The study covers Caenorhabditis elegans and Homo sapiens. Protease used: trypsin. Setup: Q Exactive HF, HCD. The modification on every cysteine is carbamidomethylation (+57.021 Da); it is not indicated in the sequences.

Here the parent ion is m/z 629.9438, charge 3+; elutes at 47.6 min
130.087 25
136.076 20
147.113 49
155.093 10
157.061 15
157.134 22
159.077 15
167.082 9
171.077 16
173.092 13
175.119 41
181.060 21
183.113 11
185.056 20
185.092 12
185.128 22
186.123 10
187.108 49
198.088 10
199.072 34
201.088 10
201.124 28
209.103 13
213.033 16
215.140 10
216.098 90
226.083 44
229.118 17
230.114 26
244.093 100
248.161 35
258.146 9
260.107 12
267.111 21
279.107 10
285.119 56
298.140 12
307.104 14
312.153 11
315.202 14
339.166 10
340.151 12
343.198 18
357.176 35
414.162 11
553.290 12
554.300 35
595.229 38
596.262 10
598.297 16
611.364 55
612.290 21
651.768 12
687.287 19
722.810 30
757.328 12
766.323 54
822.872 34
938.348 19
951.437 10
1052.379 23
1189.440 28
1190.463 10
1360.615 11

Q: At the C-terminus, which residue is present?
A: Residue: glutamate (E).

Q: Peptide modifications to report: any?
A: No reportable modification.

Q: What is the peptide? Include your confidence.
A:
1) NELSAAIHNHEEEEHE	high, 99%

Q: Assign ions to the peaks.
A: 157.134 [int. AI-CO]; 159.077 [int. SA]; 183.113 [int. LS-H2O]; 185.128 [int. AI]; 201.124 [int. LS]; 216.098 [a_2+]; 226.083 [b_2-H2O+]; 230.114 [int. SAA]; 244.093 [b_2+]; 267.111 [y_2-H2O+]; 285.119 [y_2+]; 339.166 [b_3-H2O+]; 340.151 [b_3-NH3+]; 343.198 [int. LSAA]; 357.176 [b_3+]; 414.162 [y_3+]; 595.229 [y_9++]; 651.768 [y_10++]; 687.287 [y_11++]; 722.810 [y_12++]; 766.323 [y_13++]; 822.872 [y_14++]; 938.348 [y_7+]; 1189.440 [y_9+]